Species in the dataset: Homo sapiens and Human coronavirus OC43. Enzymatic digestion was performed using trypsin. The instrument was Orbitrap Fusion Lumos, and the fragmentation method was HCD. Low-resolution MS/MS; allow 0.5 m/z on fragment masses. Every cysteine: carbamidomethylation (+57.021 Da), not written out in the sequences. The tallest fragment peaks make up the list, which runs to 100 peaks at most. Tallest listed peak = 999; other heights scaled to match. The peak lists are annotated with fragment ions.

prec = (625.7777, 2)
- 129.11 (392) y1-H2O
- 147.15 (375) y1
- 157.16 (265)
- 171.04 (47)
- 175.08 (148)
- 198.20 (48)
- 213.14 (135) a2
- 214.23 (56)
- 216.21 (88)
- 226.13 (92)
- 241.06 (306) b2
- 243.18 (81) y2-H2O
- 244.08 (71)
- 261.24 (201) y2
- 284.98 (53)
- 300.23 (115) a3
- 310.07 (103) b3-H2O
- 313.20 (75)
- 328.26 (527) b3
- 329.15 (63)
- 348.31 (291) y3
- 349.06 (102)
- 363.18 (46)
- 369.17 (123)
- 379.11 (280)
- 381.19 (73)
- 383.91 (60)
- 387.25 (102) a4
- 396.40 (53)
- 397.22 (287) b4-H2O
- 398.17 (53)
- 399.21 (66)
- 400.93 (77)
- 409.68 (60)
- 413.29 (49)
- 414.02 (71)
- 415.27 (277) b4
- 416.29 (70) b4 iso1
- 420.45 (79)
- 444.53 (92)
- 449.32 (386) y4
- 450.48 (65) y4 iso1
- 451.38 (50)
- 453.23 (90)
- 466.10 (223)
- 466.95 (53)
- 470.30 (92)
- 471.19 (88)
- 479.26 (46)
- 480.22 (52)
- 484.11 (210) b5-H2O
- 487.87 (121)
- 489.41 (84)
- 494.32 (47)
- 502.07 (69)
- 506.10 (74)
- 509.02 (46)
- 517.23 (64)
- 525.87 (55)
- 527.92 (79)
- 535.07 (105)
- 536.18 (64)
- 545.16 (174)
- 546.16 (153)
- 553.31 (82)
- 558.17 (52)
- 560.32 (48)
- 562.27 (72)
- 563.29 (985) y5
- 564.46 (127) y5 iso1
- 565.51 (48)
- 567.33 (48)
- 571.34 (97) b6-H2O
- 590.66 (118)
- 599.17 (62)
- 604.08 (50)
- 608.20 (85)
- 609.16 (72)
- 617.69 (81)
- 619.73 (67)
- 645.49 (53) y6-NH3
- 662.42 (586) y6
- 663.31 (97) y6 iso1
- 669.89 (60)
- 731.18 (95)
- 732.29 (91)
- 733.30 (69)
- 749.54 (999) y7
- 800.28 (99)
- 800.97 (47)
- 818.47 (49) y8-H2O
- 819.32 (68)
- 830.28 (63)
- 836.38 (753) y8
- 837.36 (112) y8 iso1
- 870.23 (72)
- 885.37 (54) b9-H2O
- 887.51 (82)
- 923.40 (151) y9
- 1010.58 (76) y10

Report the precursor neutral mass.
The neutral mass is 1249.541 Da, from (m/z − 1.00728) × 2.

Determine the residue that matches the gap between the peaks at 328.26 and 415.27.
The distance between the peaks is 87.01, which fits the residue mass of serine (S), 87.03.

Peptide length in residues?
Number of residues: 12.

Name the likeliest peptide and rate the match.
[Gln->pyro-Glu]-QESSSSVNTSNK
Probability: 99%
Runners-up: none